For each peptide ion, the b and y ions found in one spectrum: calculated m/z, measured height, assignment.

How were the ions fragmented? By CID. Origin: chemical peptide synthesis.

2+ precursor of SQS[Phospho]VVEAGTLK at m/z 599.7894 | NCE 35
216.098	0.280 (b2)
245.155	0.050 (y5++)
260.197	0.060 (y2)
359.211	0.060 (y7++)
361.245	0.090 (y3)
383.096	0.110 (b3)
408.745	0.140 (y8++)
418.266	0.280 (y4)
482.165	0.040 (b4)
489.303	0.170 (y5)
492.244	0.100 (y9++)
556.273	0.190 (y10++)
581.233	0.740 (b5)
618.346	0.470 (y6)
710.276	0.060 (b6)
717.414	1.000 (y7)
781.313	0.070 (b7)
816.483	0.260 (y8)
838.334	0.040 (b8)
939.382	0.120 (b9)
983.481	0.540 (y9)
1052.466	0.110 (b10)

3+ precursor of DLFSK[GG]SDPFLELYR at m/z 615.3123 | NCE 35
229.118	0.110 (b2)
338.182	0.070 (y2)
347.200	0.040 (y5++)
376.187	0.060 (b3)
451.266	0.090 (y3)
454.211	0.020 (b7++)
463.219	0.030 (b4)
469.261	0.310 (y7++)
502.738	0.010 (b8++)
526.774	0.060 (y8++)
570.290	0.090 (y9++)
576.272	0.080 (b9++)
580.309	0.220 (y4)
632.814	0.110 (b10++)
691.359	0.080 (y10++)
693.393	0.130 (y5)
697.335	0.070 (b11++)
705.357	0.040 (b5)
734.875	0.390 (y11++)
753.877	0.060 (b12++)
792.389	0.020 (b6)
808.409	1.000 (y12++)
835.409	0.010 (b13++)
840.461	0.020 (y6)
907.416	0.070 (b7)
937.514	0.030 (y7)
1151.537	0.020 (b9)

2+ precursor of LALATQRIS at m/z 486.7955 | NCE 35
185.128	0.180 (b2)
219.134	0.050 (y2)
298.213	0.180 (b3)
369.250	0.260 (b4)
375.235	0.080 (y3)
377.732	0.440 (b7++)
394.735	0.350 (y7++)
430.253	0.030 (y8++)
434.274	1.000 (b8++)
470.297	0.090 (b5)
503.294	0.160 (y4)
598.356	0.040 (b6)
604.341	0.460 (y5)
675.378	0.310 (y6)
754.457	0.190 (b7)
788.462	0.300 (y7)
859.500	0.020 (y8)
867.541	0.030 (b8)